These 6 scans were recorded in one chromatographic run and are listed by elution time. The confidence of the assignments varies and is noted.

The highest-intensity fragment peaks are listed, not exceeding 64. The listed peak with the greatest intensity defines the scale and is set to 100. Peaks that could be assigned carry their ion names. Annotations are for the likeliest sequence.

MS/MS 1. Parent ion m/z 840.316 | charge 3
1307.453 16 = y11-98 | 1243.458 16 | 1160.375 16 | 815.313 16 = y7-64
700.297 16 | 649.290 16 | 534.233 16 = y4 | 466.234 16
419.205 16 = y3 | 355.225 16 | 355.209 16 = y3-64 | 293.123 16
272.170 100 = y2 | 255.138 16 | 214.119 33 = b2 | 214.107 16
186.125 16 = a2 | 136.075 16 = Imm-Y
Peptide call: VNVGKS[Phospho]AGASYES[Phospho]DDDDDDM[Oxidation]PR (20%) / VNVGKSAGAS[Phospho]YES[Phospho]DDDDDDM[Oxidation]PR (15%) / VNVGKS[Phospho]AGAS[Phospho]YESDDDDDDM[Oxidation]PR (10%) / VNVGKSAGASY[Phospho]ES[Phospho]DDDDDDM[Oxidation]PR (5%)
Observed mass: 2517.926 Da

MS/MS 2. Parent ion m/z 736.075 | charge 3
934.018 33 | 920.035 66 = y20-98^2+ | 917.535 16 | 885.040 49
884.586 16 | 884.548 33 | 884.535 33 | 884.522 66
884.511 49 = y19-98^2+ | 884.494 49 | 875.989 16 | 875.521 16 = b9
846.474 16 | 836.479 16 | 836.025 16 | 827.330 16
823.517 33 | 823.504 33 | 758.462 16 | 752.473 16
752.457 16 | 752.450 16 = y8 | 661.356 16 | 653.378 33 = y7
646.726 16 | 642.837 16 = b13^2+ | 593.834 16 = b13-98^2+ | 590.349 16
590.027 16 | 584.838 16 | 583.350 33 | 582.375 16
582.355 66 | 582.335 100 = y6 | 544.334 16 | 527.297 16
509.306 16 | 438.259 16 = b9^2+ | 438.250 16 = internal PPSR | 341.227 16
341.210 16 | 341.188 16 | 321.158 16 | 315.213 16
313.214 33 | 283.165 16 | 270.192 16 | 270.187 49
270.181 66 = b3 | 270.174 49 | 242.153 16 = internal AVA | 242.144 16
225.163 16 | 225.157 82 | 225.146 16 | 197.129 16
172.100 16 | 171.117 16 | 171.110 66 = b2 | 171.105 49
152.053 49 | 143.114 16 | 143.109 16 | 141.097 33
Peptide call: VAVAPPSRPGS[Phospho]GKVAVAPAAPAR (50%) / VAVAPPS[Phospho]RPGSGKVAVAPAAPAR (40%)
Protein match: Plastid lipid-associated protein/fibrillin conserved domain-containing protein (CHLRE_07g325736v5, A0A2K3DJF7) | Position in protein: 327-349 | Observed mass: 2205.203 Da

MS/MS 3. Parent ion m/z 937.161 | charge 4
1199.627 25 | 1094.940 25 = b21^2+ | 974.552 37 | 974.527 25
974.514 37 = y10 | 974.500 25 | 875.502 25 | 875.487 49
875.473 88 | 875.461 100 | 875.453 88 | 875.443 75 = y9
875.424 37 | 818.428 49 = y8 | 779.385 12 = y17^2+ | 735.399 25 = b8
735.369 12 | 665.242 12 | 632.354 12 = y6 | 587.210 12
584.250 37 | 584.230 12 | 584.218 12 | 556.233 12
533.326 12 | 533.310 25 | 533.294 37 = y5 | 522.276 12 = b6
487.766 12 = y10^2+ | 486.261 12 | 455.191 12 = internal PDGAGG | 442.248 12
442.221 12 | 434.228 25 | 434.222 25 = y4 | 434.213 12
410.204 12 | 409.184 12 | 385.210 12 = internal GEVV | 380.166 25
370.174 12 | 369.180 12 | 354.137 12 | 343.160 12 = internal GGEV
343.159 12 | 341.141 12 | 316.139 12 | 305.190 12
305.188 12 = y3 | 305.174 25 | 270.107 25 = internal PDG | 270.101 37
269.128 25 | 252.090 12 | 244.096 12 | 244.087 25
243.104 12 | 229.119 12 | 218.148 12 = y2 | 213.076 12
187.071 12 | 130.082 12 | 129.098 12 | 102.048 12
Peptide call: KAAGGHNVGYES[Phospho]DDS[Phospho]NAGQGLPDGAGGEVGGEVVESAK (40%) / KAAGGHNVGY[Phospho]ESDDS[Phospho]NAGQGLPDGAGGEVGGEVVESAK (25%) / KAAGGHNVGY[Phospho]ES[Phospho]DDSNAGQGLPDGAGGEVGGEVVESAK (25%)
Protein match: Lupus La protein (CHLRE_17g724200v5, A0A2K3CQH8) | Position in protein: 201-238 | Observed mass: 3744.615 Da

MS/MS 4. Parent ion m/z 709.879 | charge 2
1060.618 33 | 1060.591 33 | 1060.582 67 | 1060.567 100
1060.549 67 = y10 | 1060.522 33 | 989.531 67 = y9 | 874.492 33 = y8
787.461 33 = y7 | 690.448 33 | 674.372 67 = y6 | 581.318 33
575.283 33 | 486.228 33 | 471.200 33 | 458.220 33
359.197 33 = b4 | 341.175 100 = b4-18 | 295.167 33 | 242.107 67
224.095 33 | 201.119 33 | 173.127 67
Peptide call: ASTVADSIVDALEK (90%)
Protein match: Small ribosomal subunit protein uS3c (rps3, Q08365) | Position in protein: 612-625 | Observed mass: 1417.743 Da | Order not shown by the fragments: A1-V4, V9-K14

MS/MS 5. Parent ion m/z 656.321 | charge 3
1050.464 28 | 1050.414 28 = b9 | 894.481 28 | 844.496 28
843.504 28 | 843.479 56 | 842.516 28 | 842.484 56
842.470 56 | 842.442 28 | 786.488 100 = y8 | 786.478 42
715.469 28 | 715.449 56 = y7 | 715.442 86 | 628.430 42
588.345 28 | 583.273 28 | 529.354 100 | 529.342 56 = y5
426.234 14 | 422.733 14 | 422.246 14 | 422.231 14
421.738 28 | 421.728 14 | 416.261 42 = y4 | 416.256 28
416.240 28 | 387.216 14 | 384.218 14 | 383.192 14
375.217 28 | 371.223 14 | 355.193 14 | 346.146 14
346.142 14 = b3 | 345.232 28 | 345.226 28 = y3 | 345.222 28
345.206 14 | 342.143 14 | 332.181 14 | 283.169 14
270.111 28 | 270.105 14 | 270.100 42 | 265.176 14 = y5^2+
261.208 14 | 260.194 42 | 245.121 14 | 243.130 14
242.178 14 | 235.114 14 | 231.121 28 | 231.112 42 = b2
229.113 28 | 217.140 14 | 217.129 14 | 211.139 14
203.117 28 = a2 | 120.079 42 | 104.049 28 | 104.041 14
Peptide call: VMDITDEDMMASVIAGIR (90%)
Protein match: 60S acidic ribosomal protein P0 (CHLRE_12g520500v5, A8J5Z0) | Position in protein: 211-228 | Observed mass: 1965.941 Da | Order not shown by the fragments: V1-M2, I4-M9, S12-V13, G16-R18

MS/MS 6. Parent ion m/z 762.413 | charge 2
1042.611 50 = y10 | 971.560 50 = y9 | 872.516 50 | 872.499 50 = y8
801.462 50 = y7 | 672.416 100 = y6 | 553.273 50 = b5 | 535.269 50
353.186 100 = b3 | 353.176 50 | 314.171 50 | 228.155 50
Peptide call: [Gln->pyro-Glu]-QQLEAVAEVLLDGR (90%)
Protein match: E1 ubiquitin-activating enzyme (CHLRE_09g386400v5, A8J1C1) | Position in protein: 687-700 | Observed mass: 1522.811 Da | Order not shown by the fragments: Q1-L3, V9-R14

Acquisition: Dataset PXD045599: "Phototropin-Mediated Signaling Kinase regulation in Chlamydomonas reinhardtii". Origin (species): Chlamydomonas reinhardtii. Phosphoproteomics of Chlamydomonas reinhardtii wild type and phototropin mutant cells to find kinases in the phototropin signaling pathway. Cells were dark acclimated and then exposed to blue light. enzyme=trypsin. What were the spectra measured on? TripleTOF 5600.